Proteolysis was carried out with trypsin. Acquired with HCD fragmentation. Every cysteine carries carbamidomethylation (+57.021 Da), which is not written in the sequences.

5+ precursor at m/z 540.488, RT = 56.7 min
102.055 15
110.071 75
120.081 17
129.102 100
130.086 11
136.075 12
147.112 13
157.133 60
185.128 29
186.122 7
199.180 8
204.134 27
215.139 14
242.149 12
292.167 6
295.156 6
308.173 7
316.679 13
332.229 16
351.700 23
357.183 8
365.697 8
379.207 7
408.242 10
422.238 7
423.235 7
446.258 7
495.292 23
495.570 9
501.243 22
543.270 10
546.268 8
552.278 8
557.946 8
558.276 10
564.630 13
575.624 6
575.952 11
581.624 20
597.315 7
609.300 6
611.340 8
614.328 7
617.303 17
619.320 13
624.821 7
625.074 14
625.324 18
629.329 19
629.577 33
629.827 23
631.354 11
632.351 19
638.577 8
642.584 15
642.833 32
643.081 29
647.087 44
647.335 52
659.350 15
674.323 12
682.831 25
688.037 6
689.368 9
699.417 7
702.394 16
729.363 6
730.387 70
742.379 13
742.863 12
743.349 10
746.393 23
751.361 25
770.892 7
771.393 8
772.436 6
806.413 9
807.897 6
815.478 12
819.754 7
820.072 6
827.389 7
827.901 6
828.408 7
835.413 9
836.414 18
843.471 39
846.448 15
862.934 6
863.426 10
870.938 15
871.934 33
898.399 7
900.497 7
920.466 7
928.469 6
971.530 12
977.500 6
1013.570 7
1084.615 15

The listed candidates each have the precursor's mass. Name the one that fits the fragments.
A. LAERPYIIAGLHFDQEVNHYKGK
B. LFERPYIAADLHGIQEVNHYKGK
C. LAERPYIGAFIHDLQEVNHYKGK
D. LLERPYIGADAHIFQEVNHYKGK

The answer is LAERPYIIAGLHFDQEVNHYKGK, option A. Matched b and y ion counts: 25 for A, 10 for B, 18 for C and 11 for D.

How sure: 99%
Fragment annotation:
102.055	imm E
110.071	imm H
120.081	imm F
129.102	y1-H2O
130.086	y1-NH3
136.075	imm Y
147.112	y1
157.133	a2
185.128	b2
186.122	y2-H2O
204.134	y2
242.149	internal IAG
292.167	internal YK
308.173	internal GLH
316.679	y5++
332.229	y3
357.183	b6-NH3++
365.697	b6++
379.207	internal AGLH
422.238	b7++
423.235	y7++
495.292	y4
501.243	y12+++
543.270	y9-NH3++
546.268	internal ERPY
557.946	y14+++
558.276	y14+++ isotope
581.624	y15+++
609.300	y10++
619.320	y16+++
632.351	y5
674.323	y11-NH3++
682.831	y11++
702.394	a6
729.363	y6-NH3
730.387	b6
746.393	y6
751.361	y12++
807.897	y13++
815.478	a7
827.901	y14-NH3++
828.408	y14-NH3++ isotope
836.414	y14++
843.471	b7
862.934	y15-H2O++
863.426	y15-NH3++
871.934	y15++
928.469	y16++
1084.615	b10